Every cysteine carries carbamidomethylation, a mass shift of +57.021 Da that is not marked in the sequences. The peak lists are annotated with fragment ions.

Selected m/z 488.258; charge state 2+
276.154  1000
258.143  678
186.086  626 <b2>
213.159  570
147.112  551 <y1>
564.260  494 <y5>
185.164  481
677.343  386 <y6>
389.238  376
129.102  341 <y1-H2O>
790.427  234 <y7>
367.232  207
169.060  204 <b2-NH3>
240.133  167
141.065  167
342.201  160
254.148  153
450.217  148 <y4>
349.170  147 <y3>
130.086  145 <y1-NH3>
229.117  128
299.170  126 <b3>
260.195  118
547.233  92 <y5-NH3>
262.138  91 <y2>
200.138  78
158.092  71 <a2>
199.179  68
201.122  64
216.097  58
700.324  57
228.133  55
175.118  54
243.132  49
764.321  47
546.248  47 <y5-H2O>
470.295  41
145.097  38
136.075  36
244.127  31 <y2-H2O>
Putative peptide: ANLINTSDK
ID confidence: very high, 99%
Competing matches: n/a
Formula: C40H70N12O16; Calculated mass: 974.5033 Da; Cleavages seen: 7 of 8; Taxon: Mus musculus; Precursor neutral mass: 974.501 Da; Order not shown by the fragments: A1-N2

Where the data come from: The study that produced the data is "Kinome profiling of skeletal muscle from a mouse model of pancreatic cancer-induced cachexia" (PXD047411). Species: Mus musculus. The study examines how pancreatic cancer-induced cachexia changes the active kinome of skeletal muscle. Mice received orthotopic pancreatic cancer cells or a sham surgery. Quadriceps muscle was collected when tumour-bearing mice showed cachexia and was profiled by kinase inhibitor bead enrichment and LC-MS/MS. Conditions of this sample: strain: C57BL/6J; material: quadriceps muscle; extract: multiplexed kinase inhibitor bead enrichment. Proteins were subjected to digestion with trypsin. These are HCD spectra acquired on Q Exactive HF.